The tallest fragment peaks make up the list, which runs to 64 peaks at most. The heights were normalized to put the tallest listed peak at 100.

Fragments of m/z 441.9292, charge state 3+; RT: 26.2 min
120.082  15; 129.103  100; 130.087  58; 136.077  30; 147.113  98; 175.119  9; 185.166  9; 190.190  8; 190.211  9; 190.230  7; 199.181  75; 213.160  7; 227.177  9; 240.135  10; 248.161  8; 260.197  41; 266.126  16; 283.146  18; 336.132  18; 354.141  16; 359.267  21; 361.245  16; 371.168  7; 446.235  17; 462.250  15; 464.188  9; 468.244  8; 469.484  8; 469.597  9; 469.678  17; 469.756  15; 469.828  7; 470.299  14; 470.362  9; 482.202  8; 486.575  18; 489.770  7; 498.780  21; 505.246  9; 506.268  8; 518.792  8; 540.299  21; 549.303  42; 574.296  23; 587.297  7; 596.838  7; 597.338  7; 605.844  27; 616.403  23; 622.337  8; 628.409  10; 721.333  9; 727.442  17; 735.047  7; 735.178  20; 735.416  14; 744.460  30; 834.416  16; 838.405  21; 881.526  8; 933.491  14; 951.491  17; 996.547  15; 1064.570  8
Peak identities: y1 (147.113) | y2 (260.197) | y3 (359.267) | y5 (616.403) | y6 (744.460) | y7 (881.526) | y8 (996.547) | y8^2 (498.780) | y9^2 (549.303) | y10^2 (605.844) | b2 (227.177) | b9 (1064.570) | y1-H2O (129.103) | y1-NH3 (130.087) | y4-H2O (470.299) | y6-NH3 (727.442) | y8-H2O^2 (489.770) | y9-H2O^2 (540.299) | y10-H2O^2 (596.838) | y10-NH3^2 (597.338) | a2 (199.181) | int. VL-CO (185.166) | int. VL (213.160) | int. HQ (266.126) | int. TDH-H2O (336.132) | int. TDH (354.141) | int. TDHQ (482.202)
Proposed peptide: ILTDHQKEVLK
Confidence: 99%
Molecular formula: C59H102N16O18; Backbone bonds with an ion: 9 of 10; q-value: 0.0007; Source protein: Telomere-associated protein RIF1 (RIF1, Q5UIP0); Organism: Homo sapiens; Neutral mass: 1322.766 Da; Order not fixed by the main ion series: K7-E8

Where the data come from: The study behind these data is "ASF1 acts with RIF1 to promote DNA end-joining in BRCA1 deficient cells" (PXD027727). organism=Homo sapiens. Sample details: strain: HEK293T; material: cells; genotype: SFB tag knock-in at endogenous RIF1 N-terminus; treatment: bait: SFB-RIF1; extract: chromatin fraction, tandem affinity purification. Proteolytic enzyme: trypsin. Instrument and fragmentation method: Q Exactive HF, HCD.